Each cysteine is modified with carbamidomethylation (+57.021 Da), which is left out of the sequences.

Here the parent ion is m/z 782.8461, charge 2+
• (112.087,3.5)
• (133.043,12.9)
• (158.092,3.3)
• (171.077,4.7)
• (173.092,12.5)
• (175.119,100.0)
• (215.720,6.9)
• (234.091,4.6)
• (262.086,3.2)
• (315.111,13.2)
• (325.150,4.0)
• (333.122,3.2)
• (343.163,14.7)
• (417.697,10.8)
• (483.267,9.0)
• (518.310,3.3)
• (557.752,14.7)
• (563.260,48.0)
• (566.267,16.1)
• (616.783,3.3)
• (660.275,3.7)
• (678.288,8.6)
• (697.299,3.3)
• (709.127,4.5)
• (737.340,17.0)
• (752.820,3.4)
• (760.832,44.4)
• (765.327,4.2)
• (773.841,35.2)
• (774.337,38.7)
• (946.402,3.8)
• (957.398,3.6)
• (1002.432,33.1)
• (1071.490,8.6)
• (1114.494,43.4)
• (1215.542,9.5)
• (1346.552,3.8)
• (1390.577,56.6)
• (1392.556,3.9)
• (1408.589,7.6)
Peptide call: ATCTPAERDCLDR 99%
Monoisotopic mass: 1563.6770 Da
Precursor error: +0.4 ppm
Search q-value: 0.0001
Order not fixed by the main ion series: A1-T2, P5-E7, C10-D12
Assigned peaks:
m/z 175.119: y1
m/z 1390.577: b12
m/z 563.260: y4
m/z 1114.494: y9-17
m/z 774.337: precursor-17(2+)
m/z 773.841: precursor-18(2+)
m/z 1002.432: b9
m/z 566.267: y9(2+)
m/z 557.752: y9-17(2+)
m/z 315.111: b3-18
m/z 133.043: imm C(cam)
m/z 173.092: b2
m/z 417.697: y6(2+)
m/z 1215.542: y10-17
m/z 678.288: y5
m/z 234.091: int TC-28
m/z 946.402: y7-17
m/z 660.275: y5-18
m/z 112.087: imm R-17
m/z 616.783: y10(2+)
m/z 158.092: y1-17
m/z 333.122: b3
m/z 262.086: int TC

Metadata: Material from Frankia alni ACN14a was analysed. Enzymatic digestion was performed using trypsin. Which instrument? Q Exactive.